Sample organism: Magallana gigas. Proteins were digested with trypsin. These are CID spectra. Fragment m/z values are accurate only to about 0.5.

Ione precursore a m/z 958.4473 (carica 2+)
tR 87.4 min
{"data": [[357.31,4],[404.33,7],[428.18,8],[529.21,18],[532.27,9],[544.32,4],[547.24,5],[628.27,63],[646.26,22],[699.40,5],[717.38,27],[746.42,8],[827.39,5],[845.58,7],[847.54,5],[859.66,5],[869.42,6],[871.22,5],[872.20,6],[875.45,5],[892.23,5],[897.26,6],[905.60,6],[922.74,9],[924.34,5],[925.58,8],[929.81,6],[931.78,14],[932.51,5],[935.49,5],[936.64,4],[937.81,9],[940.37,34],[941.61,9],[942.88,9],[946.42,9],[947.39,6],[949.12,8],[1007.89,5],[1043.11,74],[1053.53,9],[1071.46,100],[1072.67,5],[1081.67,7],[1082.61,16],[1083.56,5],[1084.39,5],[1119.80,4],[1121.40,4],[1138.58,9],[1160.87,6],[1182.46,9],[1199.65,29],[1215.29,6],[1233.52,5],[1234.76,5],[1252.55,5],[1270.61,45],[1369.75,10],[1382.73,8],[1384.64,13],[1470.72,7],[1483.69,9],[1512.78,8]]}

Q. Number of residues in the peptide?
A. 18 residues in total.

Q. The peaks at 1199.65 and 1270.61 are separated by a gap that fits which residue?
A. The interval measures 70.96 and matches alanine (A), residue mass 71.04.

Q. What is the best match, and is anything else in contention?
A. (+42.01)-MNSATVAQPVEDVQGDGR 0.99

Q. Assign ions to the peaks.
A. 357.31 (b3-H2O), 404.33 (y4), 428.18 (b4-H2O), 529.21 (b5-H2O), 532.27 (y5), 547.24 (b5), 628.27 (b6-H2O), 646.26 (b6), 699.40 (b7-H2O), 717.38 (b7), 746.42 (y7), 827.39 (b8-H2O), 845.58 (b8), 875.45 (y8), 924.34 (b9-H2O), 925.58 (b9-NH3), 1053.53 (y10-H2O), 1071.46 (y10), 1182.46 (y11-NH3), 1199.65 (y11), 1252.55 (y12-H2O), 1270.61 (y12), 1369.75 (y13), 1384.64 (b13), 1470.72 (y14), 1512.78 (b14)

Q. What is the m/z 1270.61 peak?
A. The peak at m/z 1270.61 is y12: the last 12 residues (AQPVEDVQGDGR), charge 1+.

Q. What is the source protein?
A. Platelet-activating factor acetylhydrolase IB subunit beta (CGI_10028126, K1QNQ0), residues 1 to 18.

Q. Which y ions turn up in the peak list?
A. y4, y5, y7, y8, y10, y11, y12, y13 and y14.

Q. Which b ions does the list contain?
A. b5, b6, b7, b8, b13 and b14.